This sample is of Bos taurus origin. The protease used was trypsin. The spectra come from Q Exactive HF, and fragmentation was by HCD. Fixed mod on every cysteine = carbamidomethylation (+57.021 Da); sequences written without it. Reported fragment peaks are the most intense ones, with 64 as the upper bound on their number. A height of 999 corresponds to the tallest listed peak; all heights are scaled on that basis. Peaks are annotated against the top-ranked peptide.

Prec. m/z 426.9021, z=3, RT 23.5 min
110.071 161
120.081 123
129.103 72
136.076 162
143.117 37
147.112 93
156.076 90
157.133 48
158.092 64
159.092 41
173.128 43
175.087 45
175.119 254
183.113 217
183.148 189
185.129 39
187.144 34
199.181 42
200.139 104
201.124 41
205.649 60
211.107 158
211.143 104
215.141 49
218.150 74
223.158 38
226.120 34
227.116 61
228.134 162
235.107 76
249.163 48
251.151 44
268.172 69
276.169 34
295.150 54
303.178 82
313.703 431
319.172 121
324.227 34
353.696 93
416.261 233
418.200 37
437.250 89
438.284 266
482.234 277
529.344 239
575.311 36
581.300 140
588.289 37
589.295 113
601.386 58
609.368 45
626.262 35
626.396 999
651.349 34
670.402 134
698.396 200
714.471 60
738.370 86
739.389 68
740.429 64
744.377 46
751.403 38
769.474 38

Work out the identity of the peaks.
y4 482.23 | b4 438.28 | y1 175.12 | b6 698.40 | imm(Y) 136.08 | y5 581.30 | a6 670.40 | y3 319.17 | b5^2 268.17 | y1-NH3 158.09 | y6 744.38

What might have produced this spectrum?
{"ARPIPYVYGSR": "99%"}

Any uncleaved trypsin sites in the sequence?
Missed cleavages: none.

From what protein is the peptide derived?
Glucose-6-phosphate 1-dehydrogenase (G6PD, A0AAA9SCJ6), residues 547 to 557.

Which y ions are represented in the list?
y1, y3, y4, y5 and y6.